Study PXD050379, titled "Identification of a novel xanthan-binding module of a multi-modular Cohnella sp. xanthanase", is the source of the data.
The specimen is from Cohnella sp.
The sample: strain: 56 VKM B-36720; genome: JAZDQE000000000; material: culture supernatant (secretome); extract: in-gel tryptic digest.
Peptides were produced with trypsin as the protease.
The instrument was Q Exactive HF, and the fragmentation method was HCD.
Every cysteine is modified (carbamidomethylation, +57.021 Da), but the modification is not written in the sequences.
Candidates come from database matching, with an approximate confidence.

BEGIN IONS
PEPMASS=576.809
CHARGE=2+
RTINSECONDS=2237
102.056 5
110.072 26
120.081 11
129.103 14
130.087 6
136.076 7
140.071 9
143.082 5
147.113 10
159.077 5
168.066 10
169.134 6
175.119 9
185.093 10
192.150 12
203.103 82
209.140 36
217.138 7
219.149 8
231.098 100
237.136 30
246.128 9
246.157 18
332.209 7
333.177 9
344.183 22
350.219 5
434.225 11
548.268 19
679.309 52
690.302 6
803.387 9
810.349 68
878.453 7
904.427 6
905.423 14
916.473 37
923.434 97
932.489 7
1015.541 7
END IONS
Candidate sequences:
#1 HVLLVDDDAR - 0.99
Modifications: none
Elemental formula: C49H81N15O17
Calculated mass: 1151.5935 Da
Share of listed intensity explained: 23%
Backbone bonds with an ion: 6 of 9
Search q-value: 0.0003
Protein: histidine kinase (KB449_10200, A0ABT6TF59)
Residues: 747-756
Observed mass: 1151.603 Da
Residues the ladder does not order: V5-D8
Fragment annotation: y1+ = 175.12, y2+ = 246.16, y6+ = 690.30, y7+ = 803.39, y8+ = 916.47, y9+ = 1015.54, b2+ = 237.14, b3+ = 350.22, b3-H2O+ = 332.21, a2+ = 209.14, Imm-H = 110.07
Probably co-isolated: TELMMNTGEK, charge 2, m/z 577.27; its peaks: y1+ = 147.11, b2+ = 231.10, y3+ = 333.18, b3+ = 344.18, y4+ = 434.23, y5+ = 548.27, y6+ = 679.31, y7+ = 810.35, y8+ = 923.43